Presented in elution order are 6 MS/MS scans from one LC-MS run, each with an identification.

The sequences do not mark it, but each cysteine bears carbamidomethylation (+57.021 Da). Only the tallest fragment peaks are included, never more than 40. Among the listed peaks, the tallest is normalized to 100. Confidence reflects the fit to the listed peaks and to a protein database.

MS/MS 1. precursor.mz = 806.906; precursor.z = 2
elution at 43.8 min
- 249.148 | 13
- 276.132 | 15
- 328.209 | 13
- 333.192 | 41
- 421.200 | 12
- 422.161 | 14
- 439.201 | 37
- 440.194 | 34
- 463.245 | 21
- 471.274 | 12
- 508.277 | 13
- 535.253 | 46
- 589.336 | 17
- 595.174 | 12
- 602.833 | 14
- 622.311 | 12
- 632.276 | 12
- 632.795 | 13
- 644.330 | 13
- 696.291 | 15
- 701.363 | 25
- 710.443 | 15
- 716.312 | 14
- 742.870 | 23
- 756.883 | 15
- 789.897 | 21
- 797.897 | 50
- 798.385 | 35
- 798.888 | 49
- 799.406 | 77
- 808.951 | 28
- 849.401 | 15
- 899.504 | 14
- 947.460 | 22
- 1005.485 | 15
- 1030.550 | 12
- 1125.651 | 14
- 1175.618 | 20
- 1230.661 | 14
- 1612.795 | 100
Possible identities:
- QFYINVEKEEWK (90%)
Formula: C76H109N17O22 | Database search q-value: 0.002
Ions assigned:
ion	m/z
b2+	276.132
y2+	333.192
b3+	439.201
b4-NH3+	535.253
y5-H2O+	701.363
y11++	742.870
precursor-H2O++	797.897
precursor-NH3++	798.385
precursor-NH3++ 13C	798.888
b8-NH3+	1005.485
precursor+	1612.795

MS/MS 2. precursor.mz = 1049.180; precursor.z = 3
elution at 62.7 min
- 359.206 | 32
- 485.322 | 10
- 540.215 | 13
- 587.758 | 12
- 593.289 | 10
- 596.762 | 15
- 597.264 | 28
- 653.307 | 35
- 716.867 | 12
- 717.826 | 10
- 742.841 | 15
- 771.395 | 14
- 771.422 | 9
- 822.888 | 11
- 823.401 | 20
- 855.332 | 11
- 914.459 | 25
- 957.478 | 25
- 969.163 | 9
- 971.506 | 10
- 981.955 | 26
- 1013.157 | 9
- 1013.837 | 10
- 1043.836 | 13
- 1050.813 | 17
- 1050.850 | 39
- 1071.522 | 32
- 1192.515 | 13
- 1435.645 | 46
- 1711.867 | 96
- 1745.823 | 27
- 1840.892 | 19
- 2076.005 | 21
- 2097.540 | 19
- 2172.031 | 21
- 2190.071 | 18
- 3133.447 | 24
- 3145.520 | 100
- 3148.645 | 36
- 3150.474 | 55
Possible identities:
- MQHMNPDPQIIEPITTDINPECLVSPR (90%)
Formula: C134H217N37O44S3 | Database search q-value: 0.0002
Ions assigned:
ion	m/z
y3+	359.206
b9++	540.215
b10-H2O++	587.758
b10++	596.762
b11++	653.307
b12++	717.826
y13-NH3++	742.841
b14++	822.888
y8+	957.478
y9+	1071.522
b10+	1192.515
y15+	1711.867
b15+	1745.823
y16+	1840.892
b19-NH3+	2172.031

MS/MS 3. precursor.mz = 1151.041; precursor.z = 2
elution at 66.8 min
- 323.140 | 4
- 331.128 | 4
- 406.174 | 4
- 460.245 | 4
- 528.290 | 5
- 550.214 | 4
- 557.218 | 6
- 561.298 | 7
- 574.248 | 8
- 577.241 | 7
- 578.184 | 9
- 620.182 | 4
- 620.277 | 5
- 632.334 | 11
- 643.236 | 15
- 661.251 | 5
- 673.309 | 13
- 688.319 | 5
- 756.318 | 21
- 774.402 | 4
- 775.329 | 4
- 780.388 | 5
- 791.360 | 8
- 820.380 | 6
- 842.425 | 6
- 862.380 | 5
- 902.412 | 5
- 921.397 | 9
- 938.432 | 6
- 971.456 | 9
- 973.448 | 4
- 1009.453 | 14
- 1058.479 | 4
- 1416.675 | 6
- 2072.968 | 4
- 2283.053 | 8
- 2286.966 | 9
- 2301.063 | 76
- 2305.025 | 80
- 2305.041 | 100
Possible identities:
- QEGDFTLFAPTDEAFAGLSER (90%)
Formula: C102H149N25O36 | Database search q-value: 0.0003
Ions assigned:
ion	m/z
y5+	561.298
y6+	632.334
b6-NH3+	661.251
b7+	791.360
b8-NH3+	921.397
b8+	938.432
b9+	1009.453
precursor+	2301.063

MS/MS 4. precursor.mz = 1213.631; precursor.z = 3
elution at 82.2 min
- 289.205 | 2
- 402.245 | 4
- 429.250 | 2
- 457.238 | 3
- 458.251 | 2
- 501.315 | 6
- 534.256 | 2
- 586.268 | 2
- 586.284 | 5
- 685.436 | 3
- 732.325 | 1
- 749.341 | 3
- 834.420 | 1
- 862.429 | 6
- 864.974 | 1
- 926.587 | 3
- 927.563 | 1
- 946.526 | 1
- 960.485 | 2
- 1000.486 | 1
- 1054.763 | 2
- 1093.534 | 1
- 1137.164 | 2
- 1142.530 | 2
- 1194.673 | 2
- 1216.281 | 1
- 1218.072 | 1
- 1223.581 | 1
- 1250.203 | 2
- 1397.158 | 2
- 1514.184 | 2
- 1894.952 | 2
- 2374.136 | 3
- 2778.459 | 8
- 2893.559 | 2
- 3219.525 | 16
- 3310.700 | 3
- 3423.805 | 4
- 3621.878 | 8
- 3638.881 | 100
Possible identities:
- SQIQEYIDYNGGPGVQHIALNTSNIIQAIVNLR (90%)
Formula: C160H256N46O51 | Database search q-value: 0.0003
Ions assigned:
ion	m/z
y3+	402.245
b4+	457.238
y4+	501.315
int IQEY	534.256
b5+	586.284
y6+	685.436
b6-NH3+	732.325
b6+	749.341
b7+	862.429
y8+	926.587
b18++	1000.486
y24++	1250.203
y30+	3310.700
y31+	3423.805
precursor+	3638.881

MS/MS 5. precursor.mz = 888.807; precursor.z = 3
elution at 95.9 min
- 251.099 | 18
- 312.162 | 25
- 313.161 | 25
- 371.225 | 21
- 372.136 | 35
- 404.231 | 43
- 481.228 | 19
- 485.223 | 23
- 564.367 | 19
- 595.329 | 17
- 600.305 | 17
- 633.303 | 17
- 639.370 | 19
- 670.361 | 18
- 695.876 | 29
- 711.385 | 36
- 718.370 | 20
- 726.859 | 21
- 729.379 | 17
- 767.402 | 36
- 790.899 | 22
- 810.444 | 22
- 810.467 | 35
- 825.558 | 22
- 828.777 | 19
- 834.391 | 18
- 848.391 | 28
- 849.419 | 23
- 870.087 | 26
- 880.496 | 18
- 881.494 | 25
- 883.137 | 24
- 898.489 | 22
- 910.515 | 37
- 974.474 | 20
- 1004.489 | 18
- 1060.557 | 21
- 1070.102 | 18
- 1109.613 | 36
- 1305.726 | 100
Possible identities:
- YSPNCILLVVSNPVDILTYVAWK (90%)
Formula: C125H194N28O34S | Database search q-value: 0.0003
Ions assigned:
ion	m/z
b2+	251.099
y3+	404.231
y10-H2O++	595.329
y6+	767.402
b7+	848.391
y7+	880.496
precursor-NH3+++	883.137
b9+	1060.557

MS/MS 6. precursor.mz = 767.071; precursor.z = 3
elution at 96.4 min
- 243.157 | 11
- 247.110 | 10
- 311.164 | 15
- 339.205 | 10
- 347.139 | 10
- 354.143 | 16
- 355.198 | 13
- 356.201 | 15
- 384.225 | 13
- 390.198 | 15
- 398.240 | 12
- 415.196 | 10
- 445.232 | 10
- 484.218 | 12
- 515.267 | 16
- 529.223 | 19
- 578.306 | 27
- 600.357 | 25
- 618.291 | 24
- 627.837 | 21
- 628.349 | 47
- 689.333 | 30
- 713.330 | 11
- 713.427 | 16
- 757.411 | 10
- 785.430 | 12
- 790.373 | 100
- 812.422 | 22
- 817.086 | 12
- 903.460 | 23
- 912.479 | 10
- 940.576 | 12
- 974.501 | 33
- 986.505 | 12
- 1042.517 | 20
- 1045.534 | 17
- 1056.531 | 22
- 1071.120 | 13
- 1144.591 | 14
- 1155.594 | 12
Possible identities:
- VLMGGGLLEDAVVAAITAMNEPK (90%)
Formula: C100H171N25O32S2 | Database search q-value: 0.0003
Ions assigned:
ion	m/z
y3-H2O+	355.198
b6+	515.267
a7+	600.357
y5+	618.291
b7+	628.349
y6+	689.333
y7+	790.373
y8+	903.460
y18-H2O++	912.479
y9+	974.501
y10+	1045.534
b11+	1056.531
y11+	1144.591
b12+	1155.594

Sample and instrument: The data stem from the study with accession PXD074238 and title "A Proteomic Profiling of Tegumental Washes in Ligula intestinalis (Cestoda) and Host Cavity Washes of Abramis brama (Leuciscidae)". Protein cleavage by trypsin. Instrument = timsTOF Pro.